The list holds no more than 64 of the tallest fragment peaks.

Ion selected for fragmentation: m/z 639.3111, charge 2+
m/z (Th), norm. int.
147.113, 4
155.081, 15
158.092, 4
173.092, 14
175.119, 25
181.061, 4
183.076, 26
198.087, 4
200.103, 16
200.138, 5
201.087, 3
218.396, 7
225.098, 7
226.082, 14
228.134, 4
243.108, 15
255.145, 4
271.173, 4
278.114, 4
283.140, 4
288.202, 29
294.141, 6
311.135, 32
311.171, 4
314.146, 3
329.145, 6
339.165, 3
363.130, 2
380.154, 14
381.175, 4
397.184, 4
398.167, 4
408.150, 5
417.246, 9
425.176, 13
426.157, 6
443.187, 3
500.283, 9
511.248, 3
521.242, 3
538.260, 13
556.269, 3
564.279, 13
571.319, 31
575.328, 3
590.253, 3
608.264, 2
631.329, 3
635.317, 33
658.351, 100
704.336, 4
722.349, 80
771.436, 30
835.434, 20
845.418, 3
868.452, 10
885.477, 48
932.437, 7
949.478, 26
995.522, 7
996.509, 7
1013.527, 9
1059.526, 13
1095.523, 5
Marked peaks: 175.119 (y1); 288.202 (y2); 417.246 (y3); 564.279 (y4); 635.317 (y5); 722.349 (y6); 835.434 (y7); 949.478 (y8); 201.087 (b2); 329.145 (b3); 443.187 (b4); 556.269 (b5); 158.092 (y1-NH3); 271.173 (y2-NH3); 500.283 (y4-CH4SO); 571.319 (y5-CH4SO); 658.351 (y6-CH4SO); 704.336 (y6-H2O); 771.436 (y7-CH4SO); 885.477 (y8-CH4SO); 1059.526 (y9-H2O); 183.076 (b2-H2O); 311.135 (b3-H2O); 425.176 (b4-H2O); 426.157 (b4-NH3); 538.260 (b5-H2O); 173.092 (a2); 200.103 (int(AQ)); 200.138 (int(NL-CO)); 228.134 (int(NL)); 243.108 (int(QN)); 314.146 (int(AQN))
Candidates:
- EAQNLSAM[Oxidation]EIR (0.99)
Modified residues: oxidation on M8 | Formula: C51H88N16O20S | Bonds covered: 9 of 10 | Taxon: Homo sapiens | Order not fixed by the main ion series: E1-A2

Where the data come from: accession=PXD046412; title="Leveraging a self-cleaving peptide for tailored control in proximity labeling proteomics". The sample was obtained from Homo sapiens. Experimental condition: material: cells; extract: streptavidin pull-down of biotinylated proteins. Proteolytic enzyme: trypsin. The mass spectrometer was Q Exactive HF. The peak lists were processed by MaxQuant, which moves fragments of known charge to their 1+ m/z.